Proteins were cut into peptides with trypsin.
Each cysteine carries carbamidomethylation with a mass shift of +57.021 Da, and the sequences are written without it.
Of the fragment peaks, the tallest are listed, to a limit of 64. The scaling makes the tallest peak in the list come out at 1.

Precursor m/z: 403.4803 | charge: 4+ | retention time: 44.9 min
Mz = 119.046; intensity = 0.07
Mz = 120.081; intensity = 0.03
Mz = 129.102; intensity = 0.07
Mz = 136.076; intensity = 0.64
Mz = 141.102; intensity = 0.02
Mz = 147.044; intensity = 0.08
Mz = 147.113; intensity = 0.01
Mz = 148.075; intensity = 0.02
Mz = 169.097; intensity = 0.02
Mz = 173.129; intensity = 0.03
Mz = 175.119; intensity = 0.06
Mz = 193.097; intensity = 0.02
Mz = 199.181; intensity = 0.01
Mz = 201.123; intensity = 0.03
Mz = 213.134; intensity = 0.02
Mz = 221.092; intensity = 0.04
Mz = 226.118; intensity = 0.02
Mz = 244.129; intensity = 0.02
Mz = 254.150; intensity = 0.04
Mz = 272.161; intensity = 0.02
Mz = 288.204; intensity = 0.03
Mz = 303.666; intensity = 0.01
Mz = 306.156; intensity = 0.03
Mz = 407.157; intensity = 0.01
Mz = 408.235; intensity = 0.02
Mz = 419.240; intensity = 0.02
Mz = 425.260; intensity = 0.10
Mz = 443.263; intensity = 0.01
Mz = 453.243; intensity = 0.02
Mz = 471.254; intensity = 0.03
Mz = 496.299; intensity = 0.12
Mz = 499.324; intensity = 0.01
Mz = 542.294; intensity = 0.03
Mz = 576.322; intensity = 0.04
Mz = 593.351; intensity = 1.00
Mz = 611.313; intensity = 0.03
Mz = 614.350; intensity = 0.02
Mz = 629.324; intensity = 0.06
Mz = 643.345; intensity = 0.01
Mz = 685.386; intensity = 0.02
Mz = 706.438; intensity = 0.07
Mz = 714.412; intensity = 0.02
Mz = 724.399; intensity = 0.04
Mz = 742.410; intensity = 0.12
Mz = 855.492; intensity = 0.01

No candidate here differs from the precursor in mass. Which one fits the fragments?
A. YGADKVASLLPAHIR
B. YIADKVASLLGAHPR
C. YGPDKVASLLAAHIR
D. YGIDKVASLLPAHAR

A, that is, YGADKVASLLPAHIR.

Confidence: 99%
Peak annotations:
175.119 → y1
288.204 → y2
425.260 → y3
213.134 → y3++
496.299 → y4
593.351 → y5
706.438 → y6
221.092 → b2
407.157 → b4
453.243 → b9++
408.235 → y3-NH3
576.322 → y5-NH3
193.097 → a2
141.102 → internal PA-CO
169.097 → internal PA
173.129 → internal SL-CO
201.123 → internal SL
244.129 → internal DK
254.150 → internal ASL-H2O
272.161 → internal ASL
306.156 → internal PAH
419.240 → internal LPAH
136.076 → imm. Y